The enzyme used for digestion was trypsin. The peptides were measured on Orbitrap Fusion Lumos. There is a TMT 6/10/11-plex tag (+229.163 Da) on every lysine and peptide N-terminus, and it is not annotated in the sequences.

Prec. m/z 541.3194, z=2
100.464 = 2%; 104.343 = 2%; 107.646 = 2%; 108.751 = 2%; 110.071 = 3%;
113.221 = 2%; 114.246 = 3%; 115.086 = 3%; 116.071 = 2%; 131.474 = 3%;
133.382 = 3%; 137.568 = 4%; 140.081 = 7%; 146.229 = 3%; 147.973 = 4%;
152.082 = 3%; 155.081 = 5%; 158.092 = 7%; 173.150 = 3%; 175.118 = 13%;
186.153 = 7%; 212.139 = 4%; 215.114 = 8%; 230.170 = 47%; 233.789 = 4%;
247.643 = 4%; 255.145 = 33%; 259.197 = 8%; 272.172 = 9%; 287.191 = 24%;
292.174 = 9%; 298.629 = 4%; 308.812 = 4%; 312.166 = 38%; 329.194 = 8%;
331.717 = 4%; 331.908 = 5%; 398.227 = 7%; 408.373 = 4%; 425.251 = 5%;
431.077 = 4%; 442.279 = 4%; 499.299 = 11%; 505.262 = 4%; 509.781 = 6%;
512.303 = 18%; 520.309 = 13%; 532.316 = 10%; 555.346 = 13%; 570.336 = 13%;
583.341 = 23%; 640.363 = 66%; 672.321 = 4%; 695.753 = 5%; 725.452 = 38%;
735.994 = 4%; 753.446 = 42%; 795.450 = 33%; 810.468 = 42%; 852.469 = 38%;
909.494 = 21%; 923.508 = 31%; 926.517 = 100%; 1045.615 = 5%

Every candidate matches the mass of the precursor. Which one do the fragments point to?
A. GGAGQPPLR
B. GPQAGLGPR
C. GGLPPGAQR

B fits best.

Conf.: 0.99
Marked peaks: 175.118 [y1 +R] | 272.172 [y2 +P] | 329.194 [y3 +G] | 442.279 [y4 +L] | 499.299 [y5 +G] | 570.336 [y6 +A] | 795.450 [y8 +PQ] | 398.227 [y8++] | 287.191 [b1 +G] | 512.303 [b3 +PQ] | 583.341 [b4 +A] | 640.363 [b5 +G] | 753.446 [b6 +L] | 810.468 [b7 +G] | 158.092 [y1-NH3] | 255.145 [y2-NH3] | 312.166 [y3-NH3] | 425.251 [y4-NH3] | 259.197 [a1] | 555.346 [a4] | 725.452 [a6] | 532.316 [parent-H2O++] | 155.081 [internal-GP] | 230.170 [cleaved tag]